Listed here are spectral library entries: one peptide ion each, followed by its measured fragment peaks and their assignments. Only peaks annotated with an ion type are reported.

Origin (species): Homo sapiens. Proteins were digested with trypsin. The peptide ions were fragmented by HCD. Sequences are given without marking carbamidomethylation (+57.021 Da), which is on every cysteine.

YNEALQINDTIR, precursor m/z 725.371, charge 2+
[101.071, 5.11] imm(Q)
[136.076, 100.00] imm(Y)
[175.119, 16.17] y1+
[201.087, 5.90] internal EA
[216.098, 3.95] internal NE-CO
[226.082, 4.27] internal NE-H2O
[242.149, 5.31] internal LQ
[244.093, 20.89] internal NE
[250.119, 11.69] a2+
[261.087, 21.47] b2-NH3+
[278.114, 61.47] b2+
[288.203, 3.28] y2+
[297.119, 5.97] internal NEA-H2O
[315.130, 23.58] internal NEA
[389.251, 15.78] y3+
[390.129, 15.95] b3-NH3+
[407.156, 29.17] b3+
[428.214, 5.22] internal NEAL
[461.167, 20.54] b4-NH3+
[478.195, 20.59] b4+
[504.277, 7.77] y4+
[563.282, 3.31] a5+
[574.251, 3.61] b5-NH3+
[591.277, 6.97] b5+
[618.321, 39.33] y5+
[716.859, 3.37] prec-NH3++
[731.404, 49.71] y6+
[841.449, 6.09] y7-H2O+
[842.438, 15.54] y7-NH3+
[859.464, 75.78] y7+
[955.514, 3.38] y8-NH3+
[972.547, 66.80] y8+
[1043.583, 46.22] y9+
[1154.608, 3.58] y10-H2O+
[1155.606, 4.40] y10-NH3+
[1172.626, 34.28] y10+
[1286.661, 4.45] y11+
ID confidence: near certain

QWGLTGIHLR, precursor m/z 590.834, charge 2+
[101.071, 12.21] a1+
[110.072, 33.96] imm(H)
[143.118, 46.02] internal GL-CO
[159.092, 15.30] imm(W)
[171.113, 31.18] internal GL
[175.119, 37.33] y1+
[197.129, 19.41] internal LT-H2O
[215.139, 9.95] internal LT
[287.151, 35.52] a2+
[288.203, 4.65] y2+
[297.134, 15.98] b2-H2O+
[298.118, 5.52] b2-NH3+
[315.144, 10.00] b2+
[348.712, 13.16] y6++
[355.140, 13.45] b3-NH3+
[405.254, 4.03] y7++
[425.262, 25.27] y3+
[433.764, 5.30] y8++
[468.223, 3.95] b4-NH3+
[518.291, 4.24] y9-NH3++
[538.347, 4.56] y4+
[569.270, 4.25] b5-NH3+
[581.828, 100.00] prec-H2O++
[595.368, 45.34] y5+
[696.416, 63.23] y6+
[809.497, 4.71] y7+
[866.520, 90.53] y8+
[1052.598, 5.30] y9+
ID confidence: near certain

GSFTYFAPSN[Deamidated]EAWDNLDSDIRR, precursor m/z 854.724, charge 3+
[231.112, 6.41] internal FT-H2O
[249.122, 7.12] internal FT
[265.118, 6.38] internal TY
[274.120, 13.23] b3-H2O+
[373.149, 5.94] internal AWD
[375.165, 14.22] b4-H2O+
[393.176, 9.17] b4+
[444.302, 9.95] y3+
[494.762, 7.84] y8++
[538.229, 12.82] b5-H2O+
[646.362, 15.56] y5+
[736.349, 7.77] y12-H2O++
[745.353, 77.25] y12++
[756.331, 6.81] b7-H2O+
[802.867, 25.00] y13++
[846.386, 14.09] y14++
[885.903, 8.29] y15-H2O++
[886.388, 8.98] y15-NH3++
[894.909, 100.00] y15++
[921.430, 5.95] y16-H2O++
[930.427, 58.64] y16++
[988.513, 14.73] y8+
[1003.959, 74.27] y17++
[1085.495, 25.29] y18++
[1136.009, 8.56] y19++
ID confidence: near certain

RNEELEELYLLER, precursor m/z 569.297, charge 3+
[136.076, 41.92] imm(Y)
[158.092, 1.81] y1-NH3+
[175.119, 23.83] y1+
[199.181, 2.32] internal LL-CO
[215.139, 5.53] internal EL-CO
[227.175, 2.01] internal LL
[241.082, 9.18] internal EE-H2O
[243.134, 7.99] internal EL
[249.160, 17.47] internal LY-CO
[259.093, 10.25] internal EE
[271.152, 2.34] b2+
[277.154, 8.94] internal LY
[286.149, 2.63] y2-H2O+
[287.134, 2.84] y2-NH3+
[304.161, 30.27] y2+
[347.199, 3.13] y5++
[399.235, 1.61] y3-H2O+
[400.196, 3.92] b3+
[417.246, 70.07] y3+
[450.707, 3.77] b7++
[501.241, 2.51] a4+
[507.248, 3.95] b8++
[529.237, 32.96] b4+
[530.329, 83.79] y4+
[588.783, 2.55] b9++
[614.324, 3.03] a5+
[624.307, 3.10] b5-H2O+
[642.321, 37.06] b5+
[675.382, 1.96] y5-H2O+
[676.369, 1.63] y5-NH3+
[693.393, 100.00] y5+
[743.366, 2.30] a6+
[754.344, 1.34] b6-NH3+
[771.363, 29.37] b6+
[806.478, 18.42] y6+
[872.413, 3.30] a7+
[882.395, 1.80] b7-H2O+
[900.406, 74.32] b7+
[918.496, 1.48] y7-NH3+
[935.521, 11.69] y7+
[985.494, 2.11] a8+
[995.480, 2.29] b8-H2O+
[1013.490, 29.69] b8+
[1064.557, 1.64] y8+
[1176.552, 7.77] b9+
[1289.642, 1.39] b10+
ID confidence: near certain